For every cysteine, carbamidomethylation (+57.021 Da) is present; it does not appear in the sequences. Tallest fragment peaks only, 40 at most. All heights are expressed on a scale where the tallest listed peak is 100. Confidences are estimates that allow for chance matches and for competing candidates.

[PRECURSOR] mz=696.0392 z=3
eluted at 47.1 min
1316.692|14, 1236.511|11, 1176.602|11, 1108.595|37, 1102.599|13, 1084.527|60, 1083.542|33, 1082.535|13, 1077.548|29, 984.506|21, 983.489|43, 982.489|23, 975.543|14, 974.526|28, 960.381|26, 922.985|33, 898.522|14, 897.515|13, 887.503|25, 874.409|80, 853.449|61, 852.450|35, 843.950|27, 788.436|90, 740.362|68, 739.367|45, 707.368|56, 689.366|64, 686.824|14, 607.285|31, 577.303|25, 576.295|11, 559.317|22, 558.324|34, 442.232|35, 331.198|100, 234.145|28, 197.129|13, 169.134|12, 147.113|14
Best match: AGLGTGGQKVN(deam)GASVVMVQPSK
Est. probability: 95%
Other possibilities: none found
PTMs: deamidation on N11 | Chemical formula: C88H152N26O30S | Theoretical neutral mass: 2085.0888 Da | Error: +3.3 ppm | From protein: Zinc finger protein 687 (ZNF687, Q8N1G0) | Measured neutral mass: 2085.096 Da
Ions assigned: 147.113 -> y1; 234.145 -> y2; 331.198 -> y3; 558.324 -> y5; 689.366 -> y6; 788.436 -> y7; 887.503 -> y8; 974.526 -> y9; 1102.599 -> y11; 1316.692 -> y13; 843.950 -> y17²⁺; 922.985 -> y19²⁺; 984.506 -> b11; 442.232 -> y4-NH3; 852.450 -> b10-NH3

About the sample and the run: The biological material was derived from Homo sapiens. Sample details: strain: U2OS; treatment: hydroxyurea; time: 2 h; extract: His10-SUMO-2 conjugate purification (denaturing). Protein digestion was performed with trypsin. MS2 fragmentation method: HCD.